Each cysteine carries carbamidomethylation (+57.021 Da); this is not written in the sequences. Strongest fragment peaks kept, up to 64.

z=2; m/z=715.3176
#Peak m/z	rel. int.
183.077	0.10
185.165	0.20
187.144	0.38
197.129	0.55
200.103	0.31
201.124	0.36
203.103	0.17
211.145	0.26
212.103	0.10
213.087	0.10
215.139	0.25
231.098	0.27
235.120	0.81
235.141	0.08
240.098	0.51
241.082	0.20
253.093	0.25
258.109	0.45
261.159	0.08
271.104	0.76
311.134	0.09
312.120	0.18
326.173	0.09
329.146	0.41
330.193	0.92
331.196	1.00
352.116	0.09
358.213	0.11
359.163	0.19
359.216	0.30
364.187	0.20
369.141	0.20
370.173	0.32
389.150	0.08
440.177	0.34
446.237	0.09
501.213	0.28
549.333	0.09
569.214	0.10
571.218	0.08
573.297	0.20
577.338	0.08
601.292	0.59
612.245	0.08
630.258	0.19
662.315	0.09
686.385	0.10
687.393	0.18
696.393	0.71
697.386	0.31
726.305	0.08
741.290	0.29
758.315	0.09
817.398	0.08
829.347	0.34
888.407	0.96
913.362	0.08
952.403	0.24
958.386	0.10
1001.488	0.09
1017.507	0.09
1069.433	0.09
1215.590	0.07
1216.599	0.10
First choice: ITEQEAQEMVDH [0.99]
Mods: none
Elemental formula: C58H92N16O24S
Monoisotopic mass: 1428.6191 Da
Bond coverage: 8 of 11
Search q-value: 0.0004
Measured neutral mass: 1428.621 Da
Cleavage: one end was not made by the enzyme
Order not shown by the fragments: I1-T2, E3-Q4, D11-H12
What each peak is: y2 271.104 | b5 601.292 | b2-18 197.129 | int. QEA 329.146 | a2 187.144 | y7 829.347 | y3 370.173 | y6-17 741.290 | y4 501.213 | y2-18 253.093 | b2 215.139 | y5 630.258 | y8 958.386 | y6 758.315 | y9-17 1069.433 | b3-18 326.173 | int. QEA-18 311.134 | int. QEM 389.150 | y5-18 612.245

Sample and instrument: Experimental condition: organism: Escherichia coli prey with Bdellovibrio bacteriovorus predator; strain: B. bacteriovorus HD100 Δbd0875 on E. coli S17-1; material: empty bdelloplasts enriched by Percoll gradient; genotype: predator deletion of bd0875 (MIDAS adhesin). Digestion was done with trypsin. Fragmentation was carried out by HCD, with Q Exactive as the instrument.